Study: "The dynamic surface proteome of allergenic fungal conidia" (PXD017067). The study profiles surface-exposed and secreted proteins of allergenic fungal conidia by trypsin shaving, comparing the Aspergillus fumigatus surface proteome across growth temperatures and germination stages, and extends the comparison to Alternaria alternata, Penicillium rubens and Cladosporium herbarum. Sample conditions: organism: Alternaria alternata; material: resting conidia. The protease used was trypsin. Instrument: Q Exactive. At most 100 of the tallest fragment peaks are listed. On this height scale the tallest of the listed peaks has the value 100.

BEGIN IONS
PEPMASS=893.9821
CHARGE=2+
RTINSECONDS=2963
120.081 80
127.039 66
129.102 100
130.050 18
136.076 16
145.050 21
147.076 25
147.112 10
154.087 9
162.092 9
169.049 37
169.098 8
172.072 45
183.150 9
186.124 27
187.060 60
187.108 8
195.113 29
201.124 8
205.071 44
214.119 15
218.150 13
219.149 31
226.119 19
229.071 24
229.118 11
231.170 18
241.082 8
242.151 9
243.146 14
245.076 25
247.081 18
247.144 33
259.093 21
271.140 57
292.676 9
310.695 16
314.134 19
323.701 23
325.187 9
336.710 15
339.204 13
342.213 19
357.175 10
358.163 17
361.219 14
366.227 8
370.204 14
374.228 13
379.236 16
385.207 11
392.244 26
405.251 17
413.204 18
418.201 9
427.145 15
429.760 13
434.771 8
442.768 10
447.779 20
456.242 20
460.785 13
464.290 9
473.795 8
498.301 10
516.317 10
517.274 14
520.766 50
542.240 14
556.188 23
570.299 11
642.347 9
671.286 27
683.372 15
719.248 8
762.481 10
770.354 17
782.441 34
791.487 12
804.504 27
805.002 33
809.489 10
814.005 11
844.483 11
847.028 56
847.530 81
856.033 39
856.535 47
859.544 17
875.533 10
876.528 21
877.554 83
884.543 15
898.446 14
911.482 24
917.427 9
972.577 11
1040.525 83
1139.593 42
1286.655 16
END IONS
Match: AGIKPTDVEEVFVGNVL (prob. 99%)
Mods: none; Formula: C81H131N19O26; Theoretical neutral mass: 1785.9513 Da; Precursor error: -0.9 ppm; Bonds covered: 8 of 16; Precursor neutral mass: 1785.950 Da; Termini: one end was not made by the enzyme; Order not fixed by the main ion series: A1-I3, K4-D7, V13-N15, V16-L17
Explained peaks: y2 = 231.170, b3 = 242.151, b7 = 683.372, b8 = 782.441, b9 = 911.482, b9^2+ = 456.242, b10 = 1040.525, b10^2+ = 520.766, b11 = 1139.593, b11^2+ = 570.299, b12 = 1286.655, y4-NH3 = 385.207, imm. F = 120.081